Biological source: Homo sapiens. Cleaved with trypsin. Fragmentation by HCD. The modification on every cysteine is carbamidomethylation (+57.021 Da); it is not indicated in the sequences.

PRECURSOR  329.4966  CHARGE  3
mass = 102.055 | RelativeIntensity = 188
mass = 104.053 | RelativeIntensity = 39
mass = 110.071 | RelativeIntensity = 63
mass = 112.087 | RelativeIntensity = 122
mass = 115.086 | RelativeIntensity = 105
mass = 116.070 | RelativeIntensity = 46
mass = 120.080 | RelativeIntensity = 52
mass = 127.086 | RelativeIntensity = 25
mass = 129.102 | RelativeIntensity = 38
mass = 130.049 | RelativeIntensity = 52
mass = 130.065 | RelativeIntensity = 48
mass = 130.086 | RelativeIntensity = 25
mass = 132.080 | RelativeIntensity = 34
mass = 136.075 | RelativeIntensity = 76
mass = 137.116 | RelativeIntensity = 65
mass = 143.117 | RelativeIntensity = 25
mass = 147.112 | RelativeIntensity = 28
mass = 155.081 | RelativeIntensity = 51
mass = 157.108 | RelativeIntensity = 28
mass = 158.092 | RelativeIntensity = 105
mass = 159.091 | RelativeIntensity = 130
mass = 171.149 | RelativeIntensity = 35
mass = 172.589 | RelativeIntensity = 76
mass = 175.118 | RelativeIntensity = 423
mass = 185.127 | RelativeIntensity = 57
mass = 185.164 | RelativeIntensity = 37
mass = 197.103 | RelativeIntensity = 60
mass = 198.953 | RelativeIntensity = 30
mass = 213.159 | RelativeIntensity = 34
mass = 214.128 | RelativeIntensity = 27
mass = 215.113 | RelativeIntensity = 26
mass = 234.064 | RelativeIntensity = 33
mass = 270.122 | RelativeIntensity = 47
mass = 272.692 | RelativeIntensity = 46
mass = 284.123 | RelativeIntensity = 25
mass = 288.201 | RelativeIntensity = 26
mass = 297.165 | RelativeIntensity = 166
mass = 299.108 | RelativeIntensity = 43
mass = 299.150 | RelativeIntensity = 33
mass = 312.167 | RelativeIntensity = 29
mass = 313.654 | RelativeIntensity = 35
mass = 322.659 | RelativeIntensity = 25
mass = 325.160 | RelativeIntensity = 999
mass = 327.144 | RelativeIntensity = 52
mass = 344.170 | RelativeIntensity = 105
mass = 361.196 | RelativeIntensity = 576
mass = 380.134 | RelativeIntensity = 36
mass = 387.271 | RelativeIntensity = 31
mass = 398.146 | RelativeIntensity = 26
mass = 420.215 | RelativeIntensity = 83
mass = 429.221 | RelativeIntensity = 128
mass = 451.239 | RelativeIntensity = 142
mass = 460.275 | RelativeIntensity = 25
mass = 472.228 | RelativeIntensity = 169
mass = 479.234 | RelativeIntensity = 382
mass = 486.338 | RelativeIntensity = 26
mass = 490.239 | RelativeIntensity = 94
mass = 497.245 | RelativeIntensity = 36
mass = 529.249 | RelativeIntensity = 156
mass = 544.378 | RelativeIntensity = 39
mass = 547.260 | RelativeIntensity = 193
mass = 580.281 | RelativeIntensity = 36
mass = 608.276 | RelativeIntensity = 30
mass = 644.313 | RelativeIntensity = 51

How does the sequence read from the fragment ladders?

Precursor m/z 329.4966, charge 3+, neutral mass 985.468 Da.

y series read C-terminus first; origin at water plus a proton (19.018):
y1 175.118: +156.100 = R
y2 361.196: +186.078 = W
y3 490.239: +129.043 = E
y4 547.260: +57.021 = G
y5 644.313: +97.053 = P
Gap between the last y ion and the whole peptide (MH+): 342.16 = a gap that fits R + W (order open)

These steps get as far as <gap 342.16>PGEWR, leaving the gaps open.

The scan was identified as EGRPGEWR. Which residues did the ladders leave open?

The gap of 342.16 is EGR, calculated 342.165.
The whole peptide comes to 985.473 Da, against 985.468 measured.

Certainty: 0.99
Peak assignments:
y1	175.118
y2	361.196
y3	490.239
y4	547.260
y5	644.313
y5²⁺	322.659
y7²⁺	429.221
b5	497.245
y1-H2O	157.108
y1-NH3	158.092
y2-NH3	344.170
y2-NH3²⁺	172.589
y3-H2O	472.228
y4-H2O	529.249
y7-H2O²⁺	420.215
b3-H2O	325.160
b5-H2O	479.234
b6-H2O	608.276
a1	102.055
int. PG-CO	127.086
int. PG	155.081
int. GR	214.128
int. PGE	284.123
imm(R-NH3)	112.087
imm(W)	159.091